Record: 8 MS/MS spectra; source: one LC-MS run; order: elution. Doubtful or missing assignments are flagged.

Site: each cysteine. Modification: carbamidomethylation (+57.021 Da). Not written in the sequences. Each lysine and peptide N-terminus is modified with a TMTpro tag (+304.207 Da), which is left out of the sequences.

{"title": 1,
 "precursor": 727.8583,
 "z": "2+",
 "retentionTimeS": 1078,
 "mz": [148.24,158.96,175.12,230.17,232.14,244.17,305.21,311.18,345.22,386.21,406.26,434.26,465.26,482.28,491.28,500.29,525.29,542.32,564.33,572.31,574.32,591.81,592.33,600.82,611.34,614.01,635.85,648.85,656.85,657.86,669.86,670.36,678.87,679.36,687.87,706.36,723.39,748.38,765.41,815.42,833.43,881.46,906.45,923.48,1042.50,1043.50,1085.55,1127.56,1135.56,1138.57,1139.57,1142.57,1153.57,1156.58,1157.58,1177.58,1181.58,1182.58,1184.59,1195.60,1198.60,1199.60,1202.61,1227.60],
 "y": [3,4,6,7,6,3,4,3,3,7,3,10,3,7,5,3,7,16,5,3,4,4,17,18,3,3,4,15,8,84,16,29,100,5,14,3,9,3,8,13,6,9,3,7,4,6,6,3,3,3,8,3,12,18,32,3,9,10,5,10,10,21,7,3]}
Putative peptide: EGTPGS[Phospho]PGRGR (confidence 0.99)
Fragment ions: 175.12 -> y1, 232.14 -> y2, 305.21 -> cleaved tag, 311.18 -> int. PGR, 406.26 -> a1, 434.26 -> b1, 491.28 -> b2, 525.29 -> y5-NH3, 542.32 -> y5, 564.33 -> a3, 574.32 -> b3-H2O, 591.81 -> b10-H3PO4++, 592.33 -> b3, 611.34 -> y6-H3PO4, 678.87 -> prec-H3PO4++, 765.41 -> y8-H3PO4, 815.42 -> b6-H3PO4, 923.48 -> y10-H3PO4

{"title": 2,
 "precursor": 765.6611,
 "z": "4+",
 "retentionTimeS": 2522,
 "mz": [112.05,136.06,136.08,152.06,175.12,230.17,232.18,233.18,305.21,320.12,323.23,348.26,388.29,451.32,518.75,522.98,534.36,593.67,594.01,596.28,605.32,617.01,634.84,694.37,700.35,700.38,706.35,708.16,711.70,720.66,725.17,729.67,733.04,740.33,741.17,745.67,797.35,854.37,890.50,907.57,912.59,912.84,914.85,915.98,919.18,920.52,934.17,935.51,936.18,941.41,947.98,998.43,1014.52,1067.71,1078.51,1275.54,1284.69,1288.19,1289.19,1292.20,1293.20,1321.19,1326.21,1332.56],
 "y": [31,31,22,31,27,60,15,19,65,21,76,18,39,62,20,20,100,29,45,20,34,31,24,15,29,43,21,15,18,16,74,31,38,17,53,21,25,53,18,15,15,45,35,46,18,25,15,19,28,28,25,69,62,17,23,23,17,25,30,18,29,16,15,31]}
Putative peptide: RPM[Oxidation]EEDGEEKS[Phospho]PSKK (confidence 0.60); alternatively none of these (confidence 0.40)
Fragment ions: 305.21 -> cleaved tag, 451.32 -> y1, 534.36 -> y4++, 741.17 -> prec-H3PO4++++, 947.98 -> b11-H3PO4++, 1014.52 -> b6-CH4SO, 1067.71 -> y4, 1078.51 -> b6

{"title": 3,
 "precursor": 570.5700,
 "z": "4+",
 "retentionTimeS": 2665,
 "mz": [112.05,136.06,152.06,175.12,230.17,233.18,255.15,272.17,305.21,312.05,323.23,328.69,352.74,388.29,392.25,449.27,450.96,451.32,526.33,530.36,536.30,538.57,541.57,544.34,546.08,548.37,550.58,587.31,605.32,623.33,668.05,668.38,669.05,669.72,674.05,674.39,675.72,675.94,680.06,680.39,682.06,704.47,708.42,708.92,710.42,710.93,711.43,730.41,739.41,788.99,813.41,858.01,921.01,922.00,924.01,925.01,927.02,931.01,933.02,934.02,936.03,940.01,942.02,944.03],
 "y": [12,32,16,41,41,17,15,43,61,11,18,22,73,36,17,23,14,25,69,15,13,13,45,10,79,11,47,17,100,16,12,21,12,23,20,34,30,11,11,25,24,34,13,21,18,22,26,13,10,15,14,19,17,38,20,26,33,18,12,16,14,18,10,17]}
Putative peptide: SGSS[Phospho]PEVKDKPR (confidence 0.98)
Fragment ions: 175.12 -> y1, 255.15 -> y2-NH3, 272.17 -> y2, 305.21 -> cleaved tag, 352.74 -> y3++, 392.25 -> b1, 449.27 -> b2, 450.96 -> y6+++, 526.33 -> y8+++, 536.30 -> b3, 546.08 -> prec-H3PO4++++, 605.32 -> b4-H3PO4, 675.94 -> y6++, 704.47 -> y3, 739.41 -> b9-H3PO4++, 788.99 -> y8++

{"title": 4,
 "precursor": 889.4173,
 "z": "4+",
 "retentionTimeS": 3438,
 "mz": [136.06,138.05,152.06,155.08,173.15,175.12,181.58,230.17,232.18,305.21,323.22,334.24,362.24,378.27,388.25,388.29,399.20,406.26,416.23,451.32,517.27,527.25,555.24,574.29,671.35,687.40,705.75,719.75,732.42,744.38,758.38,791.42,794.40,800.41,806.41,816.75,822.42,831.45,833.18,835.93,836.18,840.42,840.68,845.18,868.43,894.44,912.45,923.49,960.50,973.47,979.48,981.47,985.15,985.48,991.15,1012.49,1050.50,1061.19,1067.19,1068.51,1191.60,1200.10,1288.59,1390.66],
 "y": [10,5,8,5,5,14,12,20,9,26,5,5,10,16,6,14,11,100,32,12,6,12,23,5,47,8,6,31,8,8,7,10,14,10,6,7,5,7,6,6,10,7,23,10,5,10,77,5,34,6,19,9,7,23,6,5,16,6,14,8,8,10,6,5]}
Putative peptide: TPPSSGEPPKSGDRS[Phospho]GYSS[Phospho]PGSPGTPGSR (confidence 0.70); alternatively TPPSSGEPPKS[Phospho]GDRSGYSS[Phospho]PGSPGTPGSR (confidence 0.15); alternatively TPPSSGEPPKSGDRSGY[Phospho]SS[Phospho]PGSPGTPGSR (confidence 0.05)
Same sequence; the site is what is uncertain.
Fragment ions for the first candidate: 155.08 -> int. PG, 175.12 -> y1, 305.21 -> cleaved tag, 378.27 -> a1, 399.20 -> y4-NH3, 406.26 -> b1, 416.23 -> y4, 517.27 -> y5, 555.24 -> int. PPSSGE, 574.29 -> y6, 671.35 -> y7, 687.40 -> b4, 758.38 -> y8, 831.45 -> b6, 894.44 -> y10-H2O, 912.45 -> y10, 923.49 -> b13++, 960.50 -> b7, 981.47 -> y11-H3PO4, 1068.51 -> y12-H3PO4, 1288.59 -> y14-H3PO4

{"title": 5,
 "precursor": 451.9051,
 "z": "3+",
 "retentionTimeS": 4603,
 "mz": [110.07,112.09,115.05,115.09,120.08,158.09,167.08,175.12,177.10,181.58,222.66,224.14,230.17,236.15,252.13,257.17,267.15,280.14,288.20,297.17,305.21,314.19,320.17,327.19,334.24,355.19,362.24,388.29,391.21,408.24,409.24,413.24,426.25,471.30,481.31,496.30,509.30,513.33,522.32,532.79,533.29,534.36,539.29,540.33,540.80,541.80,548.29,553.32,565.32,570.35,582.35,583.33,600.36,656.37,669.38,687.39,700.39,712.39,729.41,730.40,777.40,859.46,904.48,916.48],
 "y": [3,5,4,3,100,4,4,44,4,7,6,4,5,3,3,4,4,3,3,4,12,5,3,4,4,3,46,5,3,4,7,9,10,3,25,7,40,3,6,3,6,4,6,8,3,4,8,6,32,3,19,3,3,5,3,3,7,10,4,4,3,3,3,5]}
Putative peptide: GFFSS[Phospho]IRR (confidence 0.95)
Fragment ions: 112.09 -> Imm-R-NH3, 120.08 -> Imm-F, 158.09 -> y1-NH3, 175.12 -> y1, 222.66 -> y3++, 257.17 -> y4-H3PO4++, 305.21 -> cleaved tag, 314.19 -> y2-NH3, 334.24 -> a1, 362.24 -> b1, 481.31 -> a2, 509.30 -> b2, 513.33 -> y4-H3PO4, 600.36 -> y5-H3PO4, 656.37 -> b3

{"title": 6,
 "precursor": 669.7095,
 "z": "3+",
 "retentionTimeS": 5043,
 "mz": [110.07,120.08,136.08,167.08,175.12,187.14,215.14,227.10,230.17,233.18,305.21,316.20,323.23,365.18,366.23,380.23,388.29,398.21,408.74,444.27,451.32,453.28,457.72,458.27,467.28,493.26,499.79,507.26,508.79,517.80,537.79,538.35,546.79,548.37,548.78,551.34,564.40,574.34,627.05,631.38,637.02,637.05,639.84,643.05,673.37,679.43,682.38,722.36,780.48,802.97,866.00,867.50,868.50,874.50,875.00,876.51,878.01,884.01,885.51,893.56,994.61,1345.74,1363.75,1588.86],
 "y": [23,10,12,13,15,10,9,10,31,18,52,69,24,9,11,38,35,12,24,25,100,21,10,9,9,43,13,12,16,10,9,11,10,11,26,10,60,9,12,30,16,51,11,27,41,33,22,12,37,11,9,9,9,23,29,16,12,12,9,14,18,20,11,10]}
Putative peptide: RST[Phospho]QGVTLTDLK (confidence 0.80); alternatively RS[Phospho]TQGVTLTDLK (confidence 0.20)
Same sequence; the site is what is uncertain.
Fragment ions for the first candidate: 187.14 -> int. TL-CO, 215.14 -> int. TL, 305.21 -> cleaved tag, 316.20 -> b3-H3PO4++, 365.18 -> b3++, 380.23 -> b4-H3PO4++, 408.74 -> b5-H3PO4++, 451.32 -> y1, 457.72 -> b5++, 458.27 -> b6-H3PO4++, 507.26 -> b6++, 508.79 -> b7-H3PO4++, 548.78 -> b7-H2O++, 564.40 -> y2, 631.38 -> b3-H3PO4, 637.05 -> prec-H3PO4+++, 673.37 -> b10-H3PO4++, 679.43 -> y3, 722.36 -> b10++, 780.48 -> y4, 893.56 -> y5, 994.61 -> y6, 1345.74 -> b10-H3PO4

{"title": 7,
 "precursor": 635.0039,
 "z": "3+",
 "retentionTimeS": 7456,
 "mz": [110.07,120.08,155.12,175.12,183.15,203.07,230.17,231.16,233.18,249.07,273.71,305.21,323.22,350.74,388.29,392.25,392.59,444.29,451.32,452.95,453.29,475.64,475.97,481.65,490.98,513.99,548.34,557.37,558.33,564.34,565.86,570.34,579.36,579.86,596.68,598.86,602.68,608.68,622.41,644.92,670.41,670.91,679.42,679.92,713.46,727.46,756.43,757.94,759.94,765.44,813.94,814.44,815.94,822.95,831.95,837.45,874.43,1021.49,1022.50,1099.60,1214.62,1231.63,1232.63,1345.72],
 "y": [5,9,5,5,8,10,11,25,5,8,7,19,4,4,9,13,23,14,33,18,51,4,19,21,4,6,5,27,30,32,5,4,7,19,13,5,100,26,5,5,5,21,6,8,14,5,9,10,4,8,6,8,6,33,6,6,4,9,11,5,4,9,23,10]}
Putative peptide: RLPIFSRLSIS[Phospho]DD (confidence 0.60); alternatively RLPIFSRLS[Phospho]ISDD (confidence 0.25); alternatively none of these (confidence 0.15)
Same sequence; the site is what is uncertain.
Fragment ions for the first candidate: 120.08 -> Imm-F, 231.16 -> b1++, 249.07 -> y2, 305.21 -> cleaved tag, 557.37 -> b2-NH3, 579.36 -> b7-NH3++, 679.42 -> b9-NH3++, 874.43 -> y8-H3PO4, 1021.49 -> y9-H3PO4, 1022.50 -> y9-H3PO4 isotope, 1231.63 -> y11-H3PO4

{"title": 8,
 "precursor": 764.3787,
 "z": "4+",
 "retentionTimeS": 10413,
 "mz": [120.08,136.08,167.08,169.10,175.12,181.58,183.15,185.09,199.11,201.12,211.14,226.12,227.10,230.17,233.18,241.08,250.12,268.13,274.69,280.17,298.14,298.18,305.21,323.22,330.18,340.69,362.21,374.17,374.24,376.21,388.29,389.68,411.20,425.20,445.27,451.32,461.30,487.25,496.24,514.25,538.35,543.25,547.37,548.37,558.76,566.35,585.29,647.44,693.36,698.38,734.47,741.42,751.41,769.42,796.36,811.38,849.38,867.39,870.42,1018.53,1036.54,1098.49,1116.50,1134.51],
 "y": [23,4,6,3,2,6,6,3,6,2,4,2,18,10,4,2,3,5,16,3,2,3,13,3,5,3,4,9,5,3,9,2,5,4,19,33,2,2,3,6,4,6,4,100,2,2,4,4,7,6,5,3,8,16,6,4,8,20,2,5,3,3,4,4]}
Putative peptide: S[Phospho]APSS[Phospho]APSTPLSTDAPEFLSVPK (confidence 0.45); alternatively S[Phospho]APS[Phospho]SAPSTPLSTDAPEFLSVPK (confidence 0.35); alternatively S[Phospho]APSSAPST[Phospho]PLSTDAPEFLSVPK (confidence 0.05); alternatively none of these (confidence 0.15)
Same sequence; the site is what is uncertain.
Fragment ions for the first candidate: 120.08 -> Imm-F, 167.08 -> int. PS-H2O, 169.10 -> int. AP, 183.15 -> int. PL-CO, 185.09 -> int. PS, 199.11 -> int. TP, 201.12 -> int. LS, 211.14 -> int. PL, 227.10 -> int. PE, 274.69 -> y2++, 280.17 -> int. PLS-H2O, 298.14 -> int. APE, 298.18 -> int. PLS, 305.21 -> cleaved tag, 374.17 -> int. PEF, 445.27 -> b2-H3PO4, 451.32 -> y1, 487.25 -> int. PEFL, 514.25 -> int. PLSTD, 543.25 -> b2, 548.37 -> y2, 585.29 -> int. PLSTDA, 647.44 -> y3, 734.47 -> y4, 796.36 -> b5-H3PO4, 867.39 -> b6-H3PO4

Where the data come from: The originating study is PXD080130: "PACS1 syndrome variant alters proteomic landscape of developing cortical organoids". Sample: Homo sapiens. Organoids were sonicated and digested with trypsin on S-Traps, then labelled in five TMTpro 16-plexes with a pooled reference channel. Peptides were split for high-pH reverse-phase fractionation (8 fractions) and Fe-NTA phosphopeptide enrichment (5 fractions), then analysed on an Orbitrap Fusion Lumos. Recorded for this sample: material: cortical organoids. Digestion enzyme: trypsin. Mass spectrometer: Orbitrap Fusion Lumos. Fragmentation method: HCD.